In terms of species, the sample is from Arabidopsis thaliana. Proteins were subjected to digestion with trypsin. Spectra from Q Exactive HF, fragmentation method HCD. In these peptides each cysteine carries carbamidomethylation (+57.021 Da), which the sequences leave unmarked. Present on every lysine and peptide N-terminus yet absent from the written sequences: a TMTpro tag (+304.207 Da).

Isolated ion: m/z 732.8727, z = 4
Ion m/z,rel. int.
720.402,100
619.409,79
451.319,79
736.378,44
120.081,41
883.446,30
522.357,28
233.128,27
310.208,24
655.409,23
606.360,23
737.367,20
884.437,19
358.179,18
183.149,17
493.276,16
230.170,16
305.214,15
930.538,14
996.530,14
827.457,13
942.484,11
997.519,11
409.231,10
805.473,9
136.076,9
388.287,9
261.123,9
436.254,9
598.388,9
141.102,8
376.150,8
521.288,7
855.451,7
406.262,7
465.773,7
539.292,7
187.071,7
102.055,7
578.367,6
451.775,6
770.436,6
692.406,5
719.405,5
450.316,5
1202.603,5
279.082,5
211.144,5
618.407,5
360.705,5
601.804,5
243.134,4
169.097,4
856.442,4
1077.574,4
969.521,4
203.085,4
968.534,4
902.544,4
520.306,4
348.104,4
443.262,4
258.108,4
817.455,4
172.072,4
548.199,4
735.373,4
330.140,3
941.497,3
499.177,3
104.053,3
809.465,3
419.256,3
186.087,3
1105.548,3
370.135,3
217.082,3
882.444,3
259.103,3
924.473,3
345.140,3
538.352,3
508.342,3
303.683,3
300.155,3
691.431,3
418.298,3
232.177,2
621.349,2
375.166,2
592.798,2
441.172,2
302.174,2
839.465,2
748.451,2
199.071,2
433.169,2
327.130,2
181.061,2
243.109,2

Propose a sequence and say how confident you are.
* MGINPIM[Oxidation]MSAGELESGNAGEPAK: 98%

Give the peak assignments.
- 102.055: imm E
- 104.053: imm M
- 243.109: internal GNA
- 258.108: internal AGE
- 259.103: internal SGN
- 300.155: internal GEL
- 305.214: tag ion
- 310.208: y3++
- 330.140: internal SGNA
- 345.140: internal SAGE
- 358.179: internal PIM[Oxidation]
- 436.254: b1+
- 451.319: y1+
- 493.276: b2+
- 522.357: y2+
- 578.367: a3+
- 606.360: b3+
- 619.409: y3+
- 692.406: a4+
- 720.402: b4+
- 748.451: y4+
- 805.473: y5+
- 817.455: b5+
- 902.544: a6+
- 930.538: b6+
- 1077.574: b7+

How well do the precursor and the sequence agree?
The deviation from the calculated m/z of 732.8745 is -2.4 ppm.

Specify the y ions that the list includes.
y1, y2, y3, y4 and y5.

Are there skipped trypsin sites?
There are none.

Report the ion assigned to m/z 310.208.
m/z 310.208, ion y3++, the last 3 residues (PAK), charge 2+.